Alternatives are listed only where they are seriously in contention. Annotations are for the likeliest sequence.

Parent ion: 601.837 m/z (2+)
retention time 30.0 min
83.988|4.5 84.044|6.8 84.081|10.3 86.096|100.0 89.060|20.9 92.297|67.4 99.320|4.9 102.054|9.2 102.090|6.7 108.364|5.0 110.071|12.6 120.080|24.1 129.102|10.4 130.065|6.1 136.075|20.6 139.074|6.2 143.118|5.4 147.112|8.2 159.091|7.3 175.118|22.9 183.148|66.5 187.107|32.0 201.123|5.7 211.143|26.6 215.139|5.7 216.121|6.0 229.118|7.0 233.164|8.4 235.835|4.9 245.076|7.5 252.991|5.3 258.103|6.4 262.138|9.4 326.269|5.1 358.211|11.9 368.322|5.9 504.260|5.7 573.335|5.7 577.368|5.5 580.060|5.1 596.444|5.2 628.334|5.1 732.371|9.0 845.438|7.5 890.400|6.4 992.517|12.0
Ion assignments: 147.112 -> y1, 262.138 -> y2, 504.260 -> y4, 732.371 -> y6, 992.517 -> y8, 211.143 -> b2, 358.211 -> b3, 129.102 -> y1-H2O, 183.148 -> a2, 201.123 -> internal LD-CO, 229.118 -> internal LD, 245.076 -> internal DE, 84.044 -> E-H2O immonium, 84.081 -> K-NH3 immonium, 86.096 -> L/I immonium, 102.054 -> E immonium, 120.080 -> F immonium
Assignment: PLFLLDEIDK, probability 99%
Modified residues: none
Formula: C57H91N11O17
Calculated mass: 1201.6594 Da
Bonds covered: 6 of 9
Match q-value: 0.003
Order taken from the database: P1-L2, L5-D6, E7-I8

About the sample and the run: Proteolysis was carried out with trypsin. Fragmentation was carried out by HCD.